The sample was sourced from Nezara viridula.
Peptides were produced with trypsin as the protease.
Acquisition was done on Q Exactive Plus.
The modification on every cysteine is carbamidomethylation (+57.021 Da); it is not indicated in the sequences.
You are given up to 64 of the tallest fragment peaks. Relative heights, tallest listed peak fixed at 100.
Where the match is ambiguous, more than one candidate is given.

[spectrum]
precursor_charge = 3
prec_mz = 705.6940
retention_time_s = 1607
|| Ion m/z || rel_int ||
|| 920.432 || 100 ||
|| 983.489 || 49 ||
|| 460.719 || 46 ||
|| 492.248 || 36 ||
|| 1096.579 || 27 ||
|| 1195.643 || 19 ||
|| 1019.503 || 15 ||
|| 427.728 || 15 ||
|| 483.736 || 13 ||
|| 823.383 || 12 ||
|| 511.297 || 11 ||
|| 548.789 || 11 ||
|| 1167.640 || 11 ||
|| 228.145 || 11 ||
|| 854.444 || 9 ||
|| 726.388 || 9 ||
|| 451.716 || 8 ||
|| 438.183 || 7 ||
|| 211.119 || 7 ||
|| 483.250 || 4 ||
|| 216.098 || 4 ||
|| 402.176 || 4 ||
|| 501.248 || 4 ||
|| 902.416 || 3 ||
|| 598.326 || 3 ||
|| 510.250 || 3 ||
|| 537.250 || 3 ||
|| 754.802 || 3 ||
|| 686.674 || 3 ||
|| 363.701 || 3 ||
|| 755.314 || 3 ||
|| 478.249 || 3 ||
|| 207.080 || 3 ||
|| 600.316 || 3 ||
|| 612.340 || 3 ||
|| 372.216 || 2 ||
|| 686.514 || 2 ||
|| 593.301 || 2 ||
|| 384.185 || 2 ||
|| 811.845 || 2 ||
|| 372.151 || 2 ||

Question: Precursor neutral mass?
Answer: 2114.060 Da; that is (m/z − 1.00728) times 3.

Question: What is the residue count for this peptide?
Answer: The peptide is 19 residues long.

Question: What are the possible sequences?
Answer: ARPSVTNQEIVPGTQVCMK, 99%

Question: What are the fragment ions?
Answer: [(438.183, "y3"), (537.250, "y4"), (823.383, "y7"), (920.432, "y8"), (460.719, "y8^2+"), (1019.503, "y9"), (510.250, "y9^2+"), (228.145, "b2"), (511.297, "b5"), (612.340, "b6"), (726.388, "b7"), (363.701, "b7^2+"), (854.444, "b8"), (427.728, "b8^2+"), (983.489, "b9"), (492.248, "b9^2+"), (1096.579, "b10"), (548.789, "b10^2+"), (1195.643, "b11"), (598.326, "b11^2+"), (902.416, "y8-H2O"), (451.716, "y8-H2O^2+"), (501.248, "y9-H2O^2+"), (211.119, "b2-NH3"), (483.736, "b9-NH3^2+"), (1167.640, "a11"), (216.098, "internal TN"), (372.151, "internal NQE"), (384.185, "internal PGTQ")]

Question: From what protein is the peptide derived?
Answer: HECT-type E3 ubiquitin transferase (NEZAVI_LOCUS8442, A0A9P0MIR2), residues 501 to 519.